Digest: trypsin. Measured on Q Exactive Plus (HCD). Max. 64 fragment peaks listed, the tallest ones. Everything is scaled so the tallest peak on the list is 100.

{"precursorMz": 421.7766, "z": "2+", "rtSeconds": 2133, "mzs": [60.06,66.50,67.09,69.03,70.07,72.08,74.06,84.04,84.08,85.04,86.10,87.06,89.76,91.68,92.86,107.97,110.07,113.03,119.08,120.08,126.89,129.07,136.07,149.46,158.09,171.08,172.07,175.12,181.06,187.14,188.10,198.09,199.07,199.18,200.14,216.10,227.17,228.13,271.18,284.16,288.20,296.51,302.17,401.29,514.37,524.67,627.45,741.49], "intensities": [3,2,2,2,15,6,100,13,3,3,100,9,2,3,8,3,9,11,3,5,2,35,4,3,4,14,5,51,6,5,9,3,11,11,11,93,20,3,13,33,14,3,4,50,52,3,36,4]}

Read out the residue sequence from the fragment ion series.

Precursor at m/z 421.7766 and 2+, hence neutral mass 841.539 Da.

y ions, from the C-terminus, starting at water plus a proton (19.018):
y1 175.12: +156.10 = R
y2 288.20: +113.08 = L/I
y3 401.29: +113.09 = L/I
y4 514.37: +113.08 = L/I
y5 627.45: +113.08 = L/I
y6 741.49: +114.04 = N
Gap from the last y ion to MH+: 101.06 = T

Assigned peptide TNILLLR, theoretical mass 841.539 Da. The ladders do not distinguish L from I.

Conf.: high, 99%
Ions assigned: 74.06 a1; 86.10 immonium L/I; 87.06 immonium N; 158.09 y1-NH3; 175.12 y1; 188.10 a2; 198.09 b2-H2O; 199.07 b2-NH3; 199.18 IL-CO internal; 200.14 NI-CO internal; 216.10 b2; 227.17 IL internal; 228.13 NI internal; 271.18 y2-NH3; 288.20 y2; 401.29 y3; 514.37 y4; 627.45 y5; 741.49 y6